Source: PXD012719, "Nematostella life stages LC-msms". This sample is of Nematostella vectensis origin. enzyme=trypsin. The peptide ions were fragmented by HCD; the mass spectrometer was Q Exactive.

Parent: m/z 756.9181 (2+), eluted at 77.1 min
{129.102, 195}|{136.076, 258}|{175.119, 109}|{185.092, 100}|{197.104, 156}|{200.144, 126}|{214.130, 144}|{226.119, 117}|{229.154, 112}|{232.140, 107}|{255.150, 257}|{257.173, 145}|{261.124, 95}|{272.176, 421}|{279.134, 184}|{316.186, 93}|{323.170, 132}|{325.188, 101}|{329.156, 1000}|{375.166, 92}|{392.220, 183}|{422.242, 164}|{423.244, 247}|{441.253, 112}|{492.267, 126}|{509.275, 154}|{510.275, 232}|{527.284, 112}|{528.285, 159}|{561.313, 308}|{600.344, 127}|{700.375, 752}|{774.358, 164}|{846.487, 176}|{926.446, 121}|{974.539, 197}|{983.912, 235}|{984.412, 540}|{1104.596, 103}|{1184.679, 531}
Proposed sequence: GRDPLQGIQRPYL
ID confidence: 0.85
Modified residues: none
Formula: C67H109N21O19
Monoisotopic mass: 1511.8209 Da
Matched intensity: 35%
Taxon: Nematostella vectensis
Neutral mass: 1511.822 Da
Termini: one end was not made by the enzyme
Order taken from the database: G1-R2, P4-L5, G7-R10, P11-L13
Labelled peaks:
392.220,y_3 +PYL
846.487,y_7
974.539,y_8 +Q
1184.679,y_10 +PL
214.130,b_2 +GR
329.156,b_3 +D
561.313,b_10 2+
197.104,b_2-NH3
1104.596,b_10-NH3
136.076,imm Y